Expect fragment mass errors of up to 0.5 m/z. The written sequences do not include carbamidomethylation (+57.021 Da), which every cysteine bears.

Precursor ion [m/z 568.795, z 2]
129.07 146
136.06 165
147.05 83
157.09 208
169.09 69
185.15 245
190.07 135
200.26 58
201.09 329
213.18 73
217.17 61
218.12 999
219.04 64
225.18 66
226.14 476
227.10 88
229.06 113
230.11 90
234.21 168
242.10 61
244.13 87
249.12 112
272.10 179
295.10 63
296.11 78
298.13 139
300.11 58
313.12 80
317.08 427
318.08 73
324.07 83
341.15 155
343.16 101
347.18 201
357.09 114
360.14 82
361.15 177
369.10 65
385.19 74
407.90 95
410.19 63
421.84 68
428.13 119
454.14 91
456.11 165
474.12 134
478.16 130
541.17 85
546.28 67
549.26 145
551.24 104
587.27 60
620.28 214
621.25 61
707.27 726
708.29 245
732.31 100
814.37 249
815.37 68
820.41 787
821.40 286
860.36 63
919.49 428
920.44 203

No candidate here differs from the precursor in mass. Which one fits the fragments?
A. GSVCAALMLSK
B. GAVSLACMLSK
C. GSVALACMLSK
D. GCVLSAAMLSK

Answer: D (GCVLSAAMLSK). b and y ions matched in the spectrum: 7 for A, 6 for B, 6 for C and 11 for D.

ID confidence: almost certain
Identified fragments: 129.07 [y1-H2O] | 147.05 [y1] | 190.07 [a2] | 217.17 [y2-NH3] | 218.12 [b2] | 234.21 [y2] | 317.08 [b3] | 347.18 [y3] | 478.16 [y4] | 549.26 [y5] | 620.28 [y6] | 621.25 [y6 isotope] | 707.27 [y7] | 708.29 [y7 isotope] | 820.41 [y8] | 821.40 [y8 isotope] | 919.49 [y9] | 920.44 [y9 isotope]